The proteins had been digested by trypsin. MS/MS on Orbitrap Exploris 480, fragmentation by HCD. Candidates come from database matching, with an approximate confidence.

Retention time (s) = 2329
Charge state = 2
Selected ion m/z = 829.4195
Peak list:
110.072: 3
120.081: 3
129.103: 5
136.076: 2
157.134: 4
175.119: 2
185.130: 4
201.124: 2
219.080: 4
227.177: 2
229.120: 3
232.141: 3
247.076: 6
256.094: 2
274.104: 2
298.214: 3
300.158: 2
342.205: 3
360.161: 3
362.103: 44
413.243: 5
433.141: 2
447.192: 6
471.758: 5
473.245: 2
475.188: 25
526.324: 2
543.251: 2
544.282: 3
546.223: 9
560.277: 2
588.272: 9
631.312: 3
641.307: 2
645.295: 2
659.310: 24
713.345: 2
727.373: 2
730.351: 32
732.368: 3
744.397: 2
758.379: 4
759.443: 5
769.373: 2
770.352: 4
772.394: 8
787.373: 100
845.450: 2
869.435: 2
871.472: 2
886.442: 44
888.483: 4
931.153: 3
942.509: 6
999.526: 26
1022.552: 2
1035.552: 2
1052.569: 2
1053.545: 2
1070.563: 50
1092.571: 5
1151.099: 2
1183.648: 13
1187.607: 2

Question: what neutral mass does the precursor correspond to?
By the relation M = (m/z − 1.00728) × 2, M is 1656.824 Da.

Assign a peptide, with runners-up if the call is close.
#1 DMDLIALVGPNTGEGR | 0.99

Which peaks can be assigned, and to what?
- 787.373: y8
- 1070.563: y11
- 886.442: y9
- 362.103: b3
- 730.351: y7
- 999.526: y10
- 475.188: b4
- 659.310: b6
- 1183.648: y12
- 588.272: b5
- 772.394: b7
- 247.076: b2
- 447.192: a4
- 413.243: int(DLIA)
- 219.080: a2
- 770.352: y8-17
- 232.141: y2
- 360.161: int(MDL)
- 342.205: int(DLI)
- 229.120: int(DL)
- 631.312: a6
- 298.214: int(LIA)
- 201.124: int(DL-28)
- 560.277: a5
- 744.397: a7
- 473.245: int(MDLI)
- 175.119: y1
- 1053.545: y11-17
- 227.177: int(LI)
Probable co-eluting peptide: AIEEPLRQIASNAGFEGSIVVER, 3+, precursor 829.11. Ions: b2 185.130, y7 759.443, y8 888.483, y9 1035.552, y10 1092.571